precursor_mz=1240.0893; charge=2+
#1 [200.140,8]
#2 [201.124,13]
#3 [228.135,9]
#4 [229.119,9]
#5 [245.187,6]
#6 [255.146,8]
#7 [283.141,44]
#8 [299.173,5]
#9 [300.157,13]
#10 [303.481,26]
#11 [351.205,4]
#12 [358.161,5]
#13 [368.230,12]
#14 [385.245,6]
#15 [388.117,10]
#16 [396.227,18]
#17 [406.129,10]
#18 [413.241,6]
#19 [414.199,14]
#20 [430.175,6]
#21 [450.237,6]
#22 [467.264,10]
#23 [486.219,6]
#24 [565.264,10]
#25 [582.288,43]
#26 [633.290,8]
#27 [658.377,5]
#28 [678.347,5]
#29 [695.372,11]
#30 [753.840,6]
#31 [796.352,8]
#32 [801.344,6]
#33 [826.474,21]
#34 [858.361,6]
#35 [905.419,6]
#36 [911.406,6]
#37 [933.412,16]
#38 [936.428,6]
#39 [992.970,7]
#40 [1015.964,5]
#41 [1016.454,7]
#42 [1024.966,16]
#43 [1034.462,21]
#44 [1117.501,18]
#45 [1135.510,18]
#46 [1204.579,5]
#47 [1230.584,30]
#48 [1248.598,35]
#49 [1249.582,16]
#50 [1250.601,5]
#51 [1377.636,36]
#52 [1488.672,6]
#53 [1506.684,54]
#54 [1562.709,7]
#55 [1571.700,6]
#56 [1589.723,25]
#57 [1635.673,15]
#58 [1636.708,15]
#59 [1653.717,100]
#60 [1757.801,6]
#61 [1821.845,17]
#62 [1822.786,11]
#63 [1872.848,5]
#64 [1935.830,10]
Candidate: DIEQFYHTTIEEM(ox)PANIADLI
Confidence in the match: near certain, 99%
Theoretical neutral mass: 2478.1625 Da; Intensity explained: 76%; Bond coverage: 16 of 20; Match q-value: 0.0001; Measured neutral mass: 2478.164 Da; Order not fixed by the main ion series: D1-I2, P14-A15, A18-D19
Explained peaks: 245.187 (y_2 +LI); 658.377 (y_6); 826.474 (y_8 +PA); 229.119 (b_2 +DI); 358.161 (b_3 +E); 486.219 (b_4 +Q); 633.290 (b_5 +F); 796.352 (b_6 +Y); 933.412 (b_7 +H); 1034.462 (b_8 +T); 1135.510 (b_9 +T); 1248.598 (b_10 +I); 1377.636 (b_11 +E); 1506.684 (b_12 +E); 753.840 (b_12^2+); 1653.717 (b_13 +M(ox)); 911.406 (b_15^2+ +PA); 1935.830 (b_16 +N); 1024.966 (b_17^2+ +I); 413.241 (y_4-H2O); 1016.454 (b_8-H2O); 1117.501 (b_9-H2O); 1230.584 (b_10-H2O); 1488.672 (b_12-H2O); 1589.723 (b_13-CH4SO); 1757.801 (b_15-CH4SO); 1015.964 (b_17-H2O^2+); 201.124 (a_2); 905.419 (a_7); 200.140 (NI-CO internal); 228.135 (NI internal); 283.141 (PAN internal); 299.173 (ANI internal); 300.157 (IAD internal); 388.117 (EEM(ox)-H2O internal); 396.227 (PANI internal); 406.129 (EEM(ox) internal); 414.199 (NIAD internal); 430.175 (M(ox)PAN internal); 467.264 (PANIA internal); 582.288 (PANIAD internal)

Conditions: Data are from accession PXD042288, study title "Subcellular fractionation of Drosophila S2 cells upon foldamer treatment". Sample from Drosophila melanogaster. Recorded for this sample: material: cultured cells; medium: Schneider's Drosophila medium; time: 48 h. Digestion: trypsin. MS2 spectra: HCD, acquired on Q Exactive HF.